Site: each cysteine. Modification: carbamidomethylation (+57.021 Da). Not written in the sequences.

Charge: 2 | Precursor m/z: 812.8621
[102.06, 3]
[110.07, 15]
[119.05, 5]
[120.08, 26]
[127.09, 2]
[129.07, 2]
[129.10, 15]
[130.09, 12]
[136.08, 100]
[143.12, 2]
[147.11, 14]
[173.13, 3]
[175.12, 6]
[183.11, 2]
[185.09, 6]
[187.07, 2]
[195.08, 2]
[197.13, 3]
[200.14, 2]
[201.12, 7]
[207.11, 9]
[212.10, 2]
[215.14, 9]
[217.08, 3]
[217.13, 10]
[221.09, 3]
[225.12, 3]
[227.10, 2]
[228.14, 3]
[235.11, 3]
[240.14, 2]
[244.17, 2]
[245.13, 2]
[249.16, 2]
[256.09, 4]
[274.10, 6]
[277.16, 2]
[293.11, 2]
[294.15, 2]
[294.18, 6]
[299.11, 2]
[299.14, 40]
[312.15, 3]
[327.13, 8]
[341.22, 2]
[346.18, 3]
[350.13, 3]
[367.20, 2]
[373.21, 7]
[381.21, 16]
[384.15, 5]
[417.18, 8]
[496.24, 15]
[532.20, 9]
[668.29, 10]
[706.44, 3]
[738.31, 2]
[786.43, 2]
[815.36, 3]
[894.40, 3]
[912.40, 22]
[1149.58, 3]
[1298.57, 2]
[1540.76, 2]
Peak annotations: imm Y 136.08, a2 299.14, imm F 120.08, y8 912.40, y3 381.21, y1-H2O 129.10, y4 496.24, y1 147.11, y1-NH3 130.09, y6 668.29, internal-PF-CO 217.13, internal-PFGDN[+0.9840] 532.20, internal-SF-CO 207.11, internal-PFGD 417.18, b2 327.13, internal-SL 201.12, y2 294.18, internal-GES 274.10, b3 384.15, internal-GES-H2O 256.09, internal-YG 221.09, internal-YGE 350.13, imm E 102.06, y8-H2O 894.40, y7 815.36, internal-ES 217.08, internal-SF 235.11, internal-SL-CO 173.13, internal-PF 245.13, y2-NH3 277.16, internal-GE 187.07, internal-SL-H2O 183.11
Hits:
1. YYGESLPFGDN[+0.9840]SFK, secure
Mods: deamidation on N11; Error: +0.2 ppm; Intensity explained: 78%; Protein: Lysosomal Pro-X carboxypeptidase (PRCP, P42785); Stretches of unproven order: E4-L6, G9-D10

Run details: Species sampled: Homo sapiens. Recorded for this sample: strain: HUVEC (primary human umbilical vein endothelial cells); material: endothelial cells; extract: cytoplasmic protein fraction; treatment: untreated control; method: Q Exactive, data-dependent acquisition, label-free. Enzymatic digestion was performed using trypsin. Method used for fragmentation: HCD.